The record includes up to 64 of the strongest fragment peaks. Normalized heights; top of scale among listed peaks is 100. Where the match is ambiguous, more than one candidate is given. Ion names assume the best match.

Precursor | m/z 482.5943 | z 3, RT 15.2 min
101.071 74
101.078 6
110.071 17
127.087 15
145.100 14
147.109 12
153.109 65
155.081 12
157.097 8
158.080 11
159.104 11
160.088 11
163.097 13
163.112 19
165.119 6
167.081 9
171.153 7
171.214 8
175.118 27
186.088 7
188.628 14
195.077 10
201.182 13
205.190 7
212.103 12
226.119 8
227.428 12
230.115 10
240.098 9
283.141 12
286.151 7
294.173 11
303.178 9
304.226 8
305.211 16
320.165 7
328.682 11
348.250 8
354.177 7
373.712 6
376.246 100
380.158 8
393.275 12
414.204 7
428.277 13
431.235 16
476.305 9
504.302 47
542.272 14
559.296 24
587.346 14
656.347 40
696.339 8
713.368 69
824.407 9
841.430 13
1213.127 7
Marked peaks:
* 175.118 = y1
* 303.178 = y2
* 431.235 = y3
* 559.296 = y4
* 656.347 = y5
* 328.682 = y5++
* 713.368 = y6
* 841.430 = y7
* 376.246 = b1
* 504.302 = b2
* 286.151 = y2-NH3
* 414.204 = y3-NH3
* 542.272 = y4-NH3
* 320.165 = y5-NH3++
* 696.339 = y6-NH3
* 824.407 = y7-NH3
* 587.346 = b3-H2O
* 348.250 = a1
* 476.305 = a2
* 127.087 = internal GP-CO
* 155.081 = internal GP
* 186.088 = internal QG
* 212.103 = internal QT-H2O
* 226.119 = internal PQ
* 230.115 = internal QT
* 283.141 = internal QGP
* 354.177 = internal PQQ
* 101.071 = immonium Q
* 305.211 = cleaved tag
Possible peptides: {"(+304.21)-AQTQGPQQQR": "99%"}
Molecular formula: C52[13C]7H100N21[15N]O20 | Cleavages seen: 9 of 9 | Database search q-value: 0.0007 | Measured neutral mass: 1444.761 Da | Residues the ladder does not order: none

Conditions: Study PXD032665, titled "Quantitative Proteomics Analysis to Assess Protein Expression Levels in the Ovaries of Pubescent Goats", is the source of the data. Derived from Capra hircus. Recorded for this sample: strain: Anhui white goat; material: ovary; itraq mix: prepubertal and pubertal ovaries. Cleavage enzyme: trypsin. Run on Q Exactive HF.